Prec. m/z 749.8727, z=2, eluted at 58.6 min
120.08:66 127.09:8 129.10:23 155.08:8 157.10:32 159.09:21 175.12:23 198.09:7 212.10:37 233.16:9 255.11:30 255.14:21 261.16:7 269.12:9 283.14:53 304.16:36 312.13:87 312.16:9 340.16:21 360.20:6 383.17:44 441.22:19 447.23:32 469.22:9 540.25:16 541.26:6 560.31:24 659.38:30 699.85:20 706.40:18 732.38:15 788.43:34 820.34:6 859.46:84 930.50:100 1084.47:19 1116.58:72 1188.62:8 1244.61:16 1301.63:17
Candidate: [+43.0058]-GPGGAWAAEVISNAR (99%)
Mods: carbamylation on the N-terminus
Monoisotopic mass: 1497.7324 Da
Intensity explained: 68%
Bonds covered: 13 of 14
Source protein: Serum amyloid A-2 protein (SAA2, P0DJI9)
Position in protein: 66-80
Residues the ladder does not order: N13-A14
Fragment annotation: {"int. PG-CO": 127.09, "int. PG": 155.08, "imm W": 159.09, "y1": 175.12, "b2": 198.09, "int. PGG": 212.10, "b3": 255.11, "int. PGGA": 283.14, "b4": 312.13, "y3": 360.20, "b5": 383.17, "y4": 447.23, "int. PGGAW": 469.22, "int. PGGAWA": 540.25, "y5": 560.31, "y6": 659.38, "y14^2+": 699.85, "y7": 788.43, "y8": 859.46, "y9": 930.50, "y10": 1116.58}

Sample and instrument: The sample derives from Homo sapiens. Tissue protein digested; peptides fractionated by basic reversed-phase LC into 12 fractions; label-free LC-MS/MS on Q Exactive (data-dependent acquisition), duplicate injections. Experimental condition: material: lung tissue; clinical group: lung squamous cell carcinoma tumor; method: label-free LC-MS/MS, Q Exactive, basic reversed-phase fractionation; fraction: bRPLC fraction 10. The digest was prepared with trypsin. Precursor fragmentation: HCD.